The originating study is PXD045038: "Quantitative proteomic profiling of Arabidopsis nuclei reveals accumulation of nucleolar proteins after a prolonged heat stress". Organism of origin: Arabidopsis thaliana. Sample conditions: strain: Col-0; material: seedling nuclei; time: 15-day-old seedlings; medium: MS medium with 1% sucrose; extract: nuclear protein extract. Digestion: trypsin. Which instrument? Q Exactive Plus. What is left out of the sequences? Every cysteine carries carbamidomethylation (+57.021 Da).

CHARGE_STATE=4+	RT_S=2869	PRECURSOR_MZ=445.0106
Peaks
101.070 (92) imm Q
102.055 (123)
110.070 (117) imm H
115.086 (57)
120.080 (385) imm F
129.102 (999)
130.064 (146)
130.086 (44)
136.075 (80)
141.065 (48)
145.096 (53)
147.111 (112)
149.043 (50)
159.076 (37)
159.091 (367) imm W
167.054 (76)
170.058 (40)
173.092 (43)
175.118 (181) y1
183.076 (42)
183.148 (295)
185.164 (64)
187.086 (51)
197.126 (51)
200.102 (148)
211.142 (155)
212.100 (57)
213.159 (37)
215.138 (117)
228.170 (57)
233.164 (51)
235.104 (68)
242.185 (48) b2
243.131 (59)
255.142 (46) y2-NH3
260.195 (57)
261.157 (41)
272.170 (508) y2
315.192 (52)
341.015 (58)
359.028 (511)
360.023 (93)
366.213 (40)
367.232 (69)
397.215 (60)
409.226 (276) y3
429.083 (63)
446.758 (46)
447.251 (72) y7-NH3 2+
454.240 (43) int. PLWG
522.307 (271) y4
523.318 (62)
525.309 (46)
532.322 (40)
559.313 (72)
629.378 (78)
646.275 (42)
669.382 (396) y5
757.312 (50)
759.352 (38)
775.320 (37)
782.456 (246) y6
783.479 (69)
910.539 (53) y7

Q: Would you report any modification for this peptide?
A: No, none to report.

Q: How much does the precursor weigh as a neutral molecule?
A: Taking the proton mass 1.00728 off the m/z and then multiplying by 4 gives 1776.013 Da.

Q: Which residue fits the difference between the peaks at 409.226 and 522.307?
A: The spacing of 113.081 matches leucine or isoleucine (L/I), whose residue mass is 113.084.

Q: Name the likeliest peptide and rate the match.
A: IKPLWGTAQLFLHPR
Est. probability: 0.99